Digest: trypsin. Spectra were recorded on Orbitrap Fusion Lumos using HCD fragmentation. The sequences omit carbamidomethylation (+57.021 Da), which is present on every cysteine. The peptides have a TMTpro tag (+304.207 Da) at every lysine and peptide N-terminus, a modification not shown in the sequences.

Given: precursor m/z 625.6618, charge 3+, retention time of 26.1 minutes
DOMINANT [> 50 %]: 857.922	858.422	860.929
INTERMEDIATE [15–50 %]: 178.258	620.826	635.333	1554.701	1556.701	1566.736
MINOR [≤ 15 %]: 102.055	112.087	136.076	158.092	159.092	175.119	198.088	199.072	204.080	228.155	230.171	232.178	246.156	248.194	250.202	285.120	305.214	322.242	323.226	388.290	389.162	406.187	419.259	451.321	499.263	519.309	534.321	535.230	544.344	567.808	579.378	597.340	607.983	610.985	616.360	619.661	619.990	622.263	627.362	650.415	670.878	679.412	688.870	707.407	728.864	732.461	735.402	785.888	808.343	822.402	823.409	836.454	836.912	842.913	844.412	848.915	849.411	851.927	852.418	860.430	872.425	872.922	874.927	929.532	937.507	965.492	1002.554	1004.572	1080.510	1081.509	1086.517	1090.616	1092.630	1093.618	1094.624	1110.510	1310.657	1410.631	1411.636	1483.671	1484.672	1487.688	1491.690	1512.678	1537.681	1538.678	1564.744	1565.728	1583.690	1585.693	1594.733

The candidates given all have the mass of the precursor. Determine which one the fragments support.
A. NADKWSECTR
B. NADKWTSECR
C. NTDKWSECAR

(C)

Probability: 0.99
Ions assigned: y7++ at 620.826; b3+ at 635.333; y1+ at 175.119; y3+ at 406.187; b1+ at 419.259; precursor-NH3+++ at 619.990; b7++ at 735.402; b4++ at 534.321; tag ion at 305.214; y6+ at 808.343; y5+ at 622.263; Imm-E at 102.055; y4+ at 535.230; b5++ at 627.362; y1-NH3+ at 158.092; y2+ at 246.156; y3-NH3+ at 389.162; precursor-H2O+++ at 619.661; y9++ at 728.864; Imm-R-NH3 at 112.087; b6++ at 670.878; Imm-W at 159.092